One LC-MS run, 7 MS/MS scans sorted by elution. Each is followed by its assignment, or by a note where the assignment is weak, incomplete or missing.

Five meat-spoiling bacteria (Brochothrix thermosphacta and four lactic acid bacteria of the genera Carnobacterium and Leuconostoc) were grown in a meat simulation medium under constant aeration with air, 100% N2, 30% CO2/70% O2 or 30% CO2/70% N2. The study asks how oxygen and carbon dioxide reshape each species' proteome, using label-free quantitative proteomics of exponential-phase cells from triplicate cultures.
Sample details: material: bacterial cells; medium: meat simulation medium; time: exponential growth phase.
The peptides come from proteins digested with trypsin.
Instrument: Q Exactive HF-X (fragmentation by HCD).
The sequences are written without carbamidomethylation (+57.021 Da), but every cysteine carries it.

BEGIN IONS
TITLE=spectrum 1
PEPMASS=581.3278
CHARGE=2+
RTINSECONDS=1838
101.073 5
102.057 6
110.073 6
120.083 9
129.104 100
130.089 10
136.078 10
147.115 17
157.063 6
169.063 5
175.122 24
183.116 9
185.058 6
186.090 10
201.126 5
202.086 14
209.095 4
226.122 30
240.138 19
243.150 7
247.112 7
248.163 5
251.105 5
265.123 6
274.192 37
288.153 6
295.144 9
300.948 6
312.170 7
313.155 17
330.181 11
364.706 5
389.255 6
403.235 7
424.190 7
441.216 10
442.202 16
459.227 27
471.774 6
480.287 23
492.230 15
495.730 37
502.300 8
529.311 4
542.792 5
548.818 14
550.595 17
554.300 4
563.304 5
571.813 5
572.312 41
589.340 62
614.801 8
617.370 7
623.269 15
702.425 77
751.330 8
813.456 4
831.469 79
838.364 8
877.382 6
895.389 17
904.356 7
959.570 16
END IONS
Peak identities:
- 175.122: y1
- 274.192: y2
- 403.235: y3
- 589.340: y5
- 702.425: y6
- 831.469: y7
- 959.570: y8
- 480.287: y8^2
- 202.086: b2
- 330.181: b3
- 459.227: b4
- 572.312: b5
- 813.456: y7-18
- 471.774: y8-17^2
- 185.058: b2-17
- 312.170: b3-18
- 313.155: b3-17
- 441.216: b4-18
- 442.202: b4-17
- 554.300: b5-18
- 183.116: int(IS-18)
- 201.126: int(IS)
- 243.150: int(NK)
- 102.057: E immonium
Putative IDs:
- SNKEISVEVR via the M+1 peak	99%
Bonds covered: 7 of 9
Residues the ladder does not order: S1-N2, S6-V7

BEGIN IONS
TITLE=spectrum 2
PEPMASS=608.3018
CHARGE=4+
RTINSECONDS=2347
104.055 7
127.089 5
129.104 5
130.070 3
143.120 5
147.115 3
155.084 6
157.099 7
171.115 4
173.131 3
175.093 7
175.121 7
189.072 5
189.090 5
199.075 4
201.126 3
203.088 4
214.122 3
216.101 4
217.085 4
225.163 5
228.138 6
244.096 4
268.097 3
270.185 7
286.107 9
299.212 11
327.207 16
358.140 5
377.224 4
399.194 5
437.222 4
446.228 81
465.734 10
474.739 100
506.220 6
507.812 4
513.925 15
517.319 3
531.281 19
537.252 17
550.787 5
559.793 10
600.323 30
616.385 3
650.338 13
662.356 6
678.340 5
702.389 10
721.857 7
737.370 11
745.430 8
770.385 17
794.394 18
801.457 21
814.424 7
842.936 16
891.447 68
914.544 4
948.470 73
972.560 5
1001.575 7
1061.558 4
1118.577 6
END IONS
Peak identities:
- 175.121: y1
- 662.356: y6
- 814.424: y14^2
- 842.936: y15^2
- 203.088: b2
- 175.093: a2
- 104.055: M immonium
Putative IDs:
- MANDSNIGPYSHLRPN[+0.9840]STIGER	40%

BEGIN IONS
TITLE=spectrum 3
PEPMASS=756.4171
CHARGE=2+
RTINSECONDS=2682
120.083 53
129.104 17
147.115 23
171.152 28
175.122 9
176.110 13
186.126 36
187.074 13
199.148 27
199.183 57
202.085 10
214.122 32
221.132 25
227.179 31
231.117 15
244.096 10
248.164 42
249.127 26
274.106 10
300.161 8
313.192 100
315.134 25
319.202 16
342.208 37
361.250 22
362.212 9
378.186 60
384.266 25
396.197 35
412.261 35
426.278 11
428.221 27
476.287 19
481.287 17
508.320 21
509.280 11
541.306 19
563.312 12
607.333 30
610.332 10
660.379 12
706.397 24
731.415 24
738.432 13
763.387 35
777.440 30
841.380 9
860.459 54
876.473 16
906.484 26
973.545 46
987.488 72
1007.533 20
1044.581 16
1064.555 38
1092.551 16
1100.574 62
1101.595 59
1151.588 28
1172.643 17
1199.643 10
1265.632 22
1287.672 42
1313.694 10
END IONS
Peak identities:
- 147.115: y1
- 563.312: y5
- 987.488: y10
- 1100.574: y11
- 1199.643: y12
- 1313.694: y13
- 199.148: b2
- 313.192: b3
- 412.261: b4
- 129.104: y1-18
- 508.320: b5-17
- 171.152: a2
- 384.266: a4
- 426.278: int(VNVI)
Putative IDs:
- VVNVIGNGN[-17.0265]VSTDIK	20%
- VVNVIGN[-17.0265]GNVSTDIK	20%
The site of the modification is ambiguous.

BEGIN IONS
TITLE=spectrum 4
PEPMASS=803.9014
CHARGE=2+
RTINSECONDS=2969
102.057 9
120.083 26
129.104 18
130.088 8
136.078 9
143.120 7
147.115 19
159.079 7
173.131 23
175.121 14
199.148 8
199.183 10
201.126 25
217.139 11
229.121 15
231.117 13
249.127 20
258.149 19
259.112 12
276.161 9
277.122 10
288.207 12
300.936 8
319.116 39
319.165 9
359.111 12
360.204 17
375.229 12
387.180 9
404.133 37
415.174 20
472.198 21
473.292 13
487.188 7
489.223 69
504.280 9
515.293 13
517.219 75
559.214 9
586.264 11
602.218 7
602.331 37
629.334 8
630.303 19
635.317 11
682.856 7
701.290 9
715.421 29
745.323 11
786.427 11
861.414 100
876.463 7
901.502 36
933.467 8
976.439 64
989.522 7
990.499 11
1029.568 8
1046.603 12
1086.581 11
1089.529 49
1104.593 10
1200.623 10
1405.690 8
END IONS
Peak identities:
- 175.121: y1
- 360.204: y3
- 473.292: y4
- 602.331: y5
- 715.421: y6
- 901.502: y7
- 1029.568: y8
- 515.293: y8^2
- 1086.581: y9
- 1200.623: y10
- 277.122: b2
- 259.112: b2-18
- 559.214: b5-18
- 102.057: a1
- 249.127: a2
- 120.083: F immonium
Putative IDs:
- EFENGQWIEINAR via the M+1 peak	99%
Bonds covered: 10 of 12
Residues the ladder does not order: E1-F2, N11-A12

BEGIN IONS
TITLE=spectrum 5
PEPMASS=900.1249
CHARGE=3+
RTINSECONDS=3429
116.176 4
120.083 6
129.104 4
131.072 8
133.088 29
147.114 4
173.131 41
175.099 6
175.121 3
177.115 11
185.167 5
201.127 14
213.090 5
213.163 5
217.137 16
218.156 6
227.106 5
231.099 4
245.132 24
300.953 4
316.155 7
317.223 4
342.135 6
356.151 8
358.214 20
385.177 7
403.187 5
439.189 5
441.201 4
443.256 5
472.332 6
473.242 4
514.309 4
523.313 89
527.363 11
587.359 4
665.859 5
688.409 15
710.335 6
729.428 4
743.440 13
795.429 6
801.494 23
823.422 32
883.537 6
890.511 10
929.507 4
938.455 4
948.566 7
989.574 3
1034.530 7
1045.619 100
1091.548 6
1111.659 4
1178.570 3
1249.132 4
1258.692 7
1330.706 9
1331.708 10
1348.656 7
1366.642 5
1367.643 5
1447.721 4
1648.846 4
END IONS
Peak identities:
- 147.114: y1
- 317.223: y3
- 743.440: y7
- 890.511: y8
- 989.574: y9
- 1330.706: y12
- 665.859: y12^2
- 710.335: b6
- 823.422: b7
- 1178.570: b10
- 1366.642: b12
- 129.104: y1-18
- 201.127: y4-17^2
- 795.429: a7
- 120.083: F immonium
- 1331.708: y12 iso1
- 1367.643: b12 iso1
Putative IDs:
- RDYGFALPEETSPDEVFPVETIGK via the M+2 peak	90%
Bonds covered: 9 of 23
Residues the ladder does not order: R1-A6, P8-E10, T11-S12, P13-E15, P18-T21, I22-G23

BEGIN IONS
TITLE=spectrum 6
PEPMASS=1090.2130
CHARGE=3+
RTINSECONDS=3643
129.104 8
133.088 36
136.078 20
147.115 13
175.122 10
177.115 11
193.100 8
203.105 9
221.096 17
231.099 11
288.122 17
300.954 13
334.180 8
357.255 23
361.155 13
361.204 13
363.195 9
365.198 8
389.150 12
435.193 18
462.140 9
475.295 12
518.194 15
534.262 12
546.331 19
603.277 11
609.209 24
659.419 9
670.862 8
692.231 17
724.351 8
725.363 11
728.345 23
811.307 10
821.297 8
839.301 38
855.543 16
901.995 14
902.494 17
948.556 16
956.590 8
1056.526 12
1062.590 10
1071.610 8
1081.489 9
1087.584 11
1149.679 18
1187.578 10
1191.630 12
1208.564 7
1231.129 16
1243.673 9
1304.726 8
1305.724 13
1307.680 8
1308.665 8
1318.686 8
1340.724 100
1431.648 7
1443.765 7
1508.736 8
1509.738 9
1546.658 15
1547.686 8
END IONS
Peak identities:
- 147.115: y1
- 363.195: y3
- 948.556: y8
- 1062.590: y9
- 1191.630: y10
- 1304.726: y11
- 221.096: b2
- 334.180: b3
- 129.104: y1-18
- 193.100: a2
- 136.078: Y immonium
- 1305.724: y11 iso1
Putative IDs:
- GYLSQYM[+15.9949]VTDNDKMEAVLENPYVLITDK via the M+3 peak	55%
- GYLSQYMVTDNDKM[+15.9949]EAVLENPYVLITDK via the M+3 peak	35%
The site of the modification is ambiguous.

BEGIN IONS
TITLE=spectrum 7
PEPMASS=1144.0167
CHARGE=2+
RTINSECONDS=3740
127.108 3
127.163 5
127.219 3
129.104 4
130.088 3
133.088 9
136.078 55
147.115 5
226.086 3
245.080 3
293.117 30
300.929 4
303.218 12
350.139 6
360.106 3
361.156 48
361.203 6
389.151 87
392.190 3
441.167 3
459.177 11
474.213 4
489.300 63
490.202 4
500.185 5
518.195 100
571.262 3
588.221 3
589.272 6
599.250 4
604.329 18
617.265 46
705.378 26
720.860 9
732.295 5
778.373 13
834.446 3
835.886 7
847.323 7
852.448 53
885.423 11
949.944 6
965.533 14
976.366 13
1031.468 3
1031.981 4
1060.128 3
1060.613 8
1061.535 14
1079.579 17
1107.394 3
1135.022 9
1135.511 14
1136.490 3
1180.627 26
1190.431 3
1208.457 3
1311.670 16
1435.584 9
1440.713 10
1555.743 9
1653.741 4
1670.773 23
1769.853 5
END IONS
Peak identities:
- 147.115: y1
- 303.218: y2
- 489.300: y3
- 604.329: y4
- 705.378: y5
- 852.448: y6
- 965.533: y7
- 1079.579: y8
- 1180.627: y9
- 1311.670: y10
- 1440.713: y11
- 720.860: y11^2
- 1555.743: y12
- 778.373: y12^2
- 1670.773: y13
- 835.886: y13^2
- 1769.853: y14
- 885.423: y14^2
- 949.944: y15^2
- 226.086: b3
- 389.151: b4
- 518.195: b5
- 617.265: b6
- 732.295: b7
- 847.323: b8
- 976.366: b9
- 1208.457: b11
- 1435.584: b13
- 129.104: y1-18
- 130.088: y1-17
- 1653.741: y13-17
- 500.185: b5-18
- 599.250: b6-18
- 361.156: a4
- 490.202: a5
- 589.272: a6
- 1135.022: precursor-18^2
- 1135.511: precursor-17^2
- 245.080: int(DE)
- 293.117: int(YE)
- 350.139: int(GYE)
- 360.106: int(DDE)
- 392.190: int(YEV)
- 459.177: int(EVDD)
- 136.078: Y immonium
Putative IDs:
- AN[-17.0265]GYEVDDEMTNIFTDWRK	70%